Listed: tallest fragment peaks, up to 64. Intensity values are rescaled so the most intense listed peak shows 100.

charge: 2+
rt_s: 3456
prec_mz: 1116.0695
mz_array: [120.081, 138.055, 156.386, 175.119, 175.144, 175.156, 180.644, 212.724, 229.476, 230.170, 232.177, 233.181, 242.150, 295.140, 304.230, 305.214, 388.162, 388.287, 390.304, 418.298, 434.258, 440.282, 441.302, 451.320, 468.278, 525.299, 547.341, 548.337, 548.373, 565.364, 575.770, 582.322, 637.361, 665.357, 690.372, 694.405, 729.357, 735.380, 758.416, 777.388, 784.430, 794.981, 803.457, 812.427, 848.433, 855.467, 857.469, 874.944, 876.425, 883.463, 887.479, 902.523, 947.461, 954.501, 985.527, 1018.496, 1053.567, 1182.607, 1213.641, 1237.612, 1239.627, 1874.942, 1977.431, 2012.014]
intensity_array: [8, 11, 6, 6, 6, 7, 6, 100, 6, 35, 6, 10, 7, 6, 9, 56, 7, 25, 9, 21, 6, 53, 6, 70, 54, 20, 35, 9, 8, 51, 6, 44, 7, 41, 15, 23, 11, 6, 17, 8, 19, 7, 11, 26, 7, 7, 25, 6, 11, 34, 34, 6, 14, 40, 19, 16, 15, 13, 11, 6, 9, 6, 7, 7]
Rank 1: (+304.21)-YGGM(+15.99)FAAVEGAYENK(+304.21)
ID confidence: 99%
Also possible: none found
Mods: a TMTpro tag on the N-terminus, oxidation on M4 and a TMTpro tag on K15
Calculated mass: 2230.1226 Da
Precursor mass error: +0.8 ppm
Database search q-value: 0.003
Protein: Dihydropyrimidinase-related protein 1 (Crmp1, A0A8I6A2Y7)
Protein's organism: Rattus norvegicus
Observed mass: 2230.124 Da
Order not shown by the fragments: V8-E9, G10-A11
Peak assignments: {"immonium F": 120.08, "AAV internal": 242.15, "cleaved tag": 305.21, "a(1)": 440.28, "y(1)": 451.32, "b(1)": 468.28, "b(2)": 525.30, "y(2)-NH3": 548.34, "y(2)": 565.36, "b(3)": 582.32, "b(4)-CH4SO": 665.36, "y(3)": 694.41, "b(4)": 729.36, "b(5)-CH4SO": 812.43, "a(5)": 848.43, "y(4)": 857.47, "b(5)": 876.43, "b(6)-CH4SO": 883.46, "b(6)": 947.46, "b(7)-CH4SO": 954.50, "y(6)": 985.53, "b(7)": 1018.50, "b(8)-CH4SO": 1053.57, "b(9)-CH4SO": 1182.61, "y(8)": 1213.64, "b(10)-CH4SO": 1239.63}

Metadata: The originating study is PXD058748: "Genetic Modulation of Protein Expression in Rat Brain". The sample under study is from Rattus norvegicus. Sample details: material: whole brain. Protease for the digest: trypsin. Note that the data were acquired on Orbitrap Fusion with HCD fragmentation.